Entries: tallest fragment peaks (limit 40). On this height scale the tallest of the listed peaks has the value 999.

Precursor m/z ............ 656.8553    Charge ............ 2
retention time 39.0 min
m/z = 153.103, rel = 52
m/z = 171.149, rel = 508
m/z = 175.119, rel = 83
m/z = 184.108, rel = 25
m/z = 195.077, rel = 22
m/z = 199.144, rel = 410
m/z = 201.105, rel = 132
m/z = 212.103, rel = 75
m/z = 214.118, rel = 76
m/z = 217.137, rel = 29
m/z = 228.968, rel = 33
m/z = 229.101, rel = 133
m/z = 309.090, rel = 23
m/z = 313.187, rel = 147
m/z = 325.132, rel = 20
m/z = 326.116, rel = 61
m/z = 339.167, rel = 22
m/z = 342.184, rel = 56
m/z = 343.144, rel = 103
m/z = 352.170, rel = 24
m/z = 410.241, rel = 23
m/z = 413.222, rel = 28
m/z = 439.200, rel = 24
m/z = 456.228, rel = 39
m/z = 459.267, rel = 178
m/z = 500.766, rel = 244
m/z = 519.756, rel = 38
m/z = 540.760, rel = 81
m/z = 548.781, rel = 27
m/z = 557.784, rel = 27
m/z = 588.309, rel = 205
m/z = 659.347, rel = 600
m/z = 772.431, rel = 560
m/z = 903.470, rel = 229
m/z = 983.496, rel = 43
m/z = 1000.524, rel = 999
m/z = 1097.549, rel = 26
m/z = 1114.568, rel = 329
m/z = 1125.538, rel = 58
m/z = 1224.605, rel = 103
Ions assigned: 175.119 y1, 459.267 y4, 588.309 y5, 659.347 y6, 772.431 y7, 903.470 y8, 1000.524 y9, 500.766 y9^2, 1114.568 y10, 557.784 y10^2, 199.144 b2, 313.187 b3, 410.241 b4, 983.496 y9-17, 1097.549 y10-17, 548.781 y10-18^2, 171.149 a2, 184.108 int(NP-28), 201.105 int(PM-28), 212.103 int(NP), 214.118 int(VN), 229.101 int(PM), 342.184 int(PML), 343.144 int(NPM), 413.222 int(PMLA), 456.228 int(NPML)
Suggested sequence: VVNPMLAEGQVR
Conf.: 99%
Lower-ranked matches: n/a
Mods: none; Chemical formula: C56H97N17O17S; Matched intensity: 90%; Bonds covered: 8 of 11; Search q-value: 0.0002; Precursor neutral mass: 1311.696 Da; Residues the ladder does not order: G9-V11

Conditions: Conditions of this sample: organism: Metallosphaera javensis; material: whole cells; treatment: none (host monoculture). For digestion, trypsin was used. The instrument was Orbitrap Exploris 480, and the fragmentation method was HCD.